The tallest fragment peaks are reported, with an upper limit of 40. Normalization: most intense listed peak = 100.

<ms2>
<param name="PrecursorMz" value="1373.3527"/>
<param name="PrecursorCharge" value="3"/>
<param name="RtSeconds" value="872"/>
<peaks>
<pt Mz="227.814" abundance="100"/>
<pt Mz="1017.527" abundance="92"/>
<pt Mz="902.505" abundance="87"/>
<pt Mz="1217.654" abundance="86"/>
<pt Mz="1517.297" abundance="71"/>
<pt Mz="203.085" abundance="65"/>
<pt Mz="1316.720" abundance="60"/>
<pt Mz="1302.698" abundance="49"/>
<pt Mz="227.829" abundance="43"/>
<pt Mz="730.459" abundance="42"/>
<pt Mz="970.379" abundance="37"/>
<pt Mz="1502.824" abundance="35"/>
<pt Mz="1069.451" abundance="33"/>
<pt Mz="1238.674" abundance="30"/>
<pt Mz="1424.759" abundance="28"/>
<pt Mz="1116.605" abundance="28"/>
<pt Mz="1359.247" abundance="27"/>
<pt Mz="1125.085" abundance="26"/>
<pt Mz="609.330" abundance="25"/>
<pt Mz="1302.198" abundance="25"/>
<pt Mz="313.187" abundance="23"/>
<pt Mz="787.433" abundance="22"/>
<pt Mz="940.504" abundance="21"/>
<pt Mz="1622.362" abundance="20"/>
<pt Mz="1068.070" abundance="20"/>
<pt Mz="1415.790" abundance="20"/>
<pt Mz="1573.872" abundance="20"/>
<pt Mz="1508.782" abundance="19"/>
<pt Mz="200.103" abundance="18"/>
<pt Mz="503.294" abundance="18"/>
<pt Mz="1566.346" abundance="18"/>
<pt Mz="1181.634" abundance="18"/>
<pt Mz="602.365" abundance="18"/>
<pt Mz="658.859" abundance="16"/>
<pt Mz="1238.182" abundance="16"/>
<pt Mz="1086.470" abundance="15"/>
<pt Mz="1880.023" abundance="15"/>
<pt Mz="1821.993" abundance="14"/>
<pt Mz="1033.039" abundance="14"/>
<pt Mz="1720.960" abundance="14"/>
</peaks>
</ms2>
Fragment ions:
ion	m/z
y4	503.29
y5 +V	602.37
y6 +K	730.46
y8 +GD	902.51
y9 +N[Deamidated]	1017.53
y10 +V	1116.61
y11 +T	1217.65
y11(2+)	609.33
y12 +V	1316.72
y12(2+)	658.86
y13 +V	1415.79
y14 +S	1502.82
y15 +A	1573.87
y15(2+)	787.43
y17 +TF	1821.99
y21(2+)	1068.07
y22(2+) +N	1125.09
y23(2+) +L	1181.63
y24(2+) +L	1238.18
y26(2+) +GA	1302.20
y31(2+)	1566.35
b2 +QA	200.10
b3 +I	313.19
b10	1086.47
b9-17	970.38
b10-17	1069.45
y24(2+) iso1	1238.67
y26(2+) iso1	1302.70
Matches:
* QAIDDDSNQVGQMLGALLNAGQGTFASVVTVN[Deamidated]GDKVQVTR: 99%
Modified residues: deamidation on N32
Formula: C173H285N51O63S
Intensity explained: 68%
Bonds covered: 21 of 39

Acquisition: Proteolytic enzyme: trypsin. Instrument used: Orbitrap Exploris 240.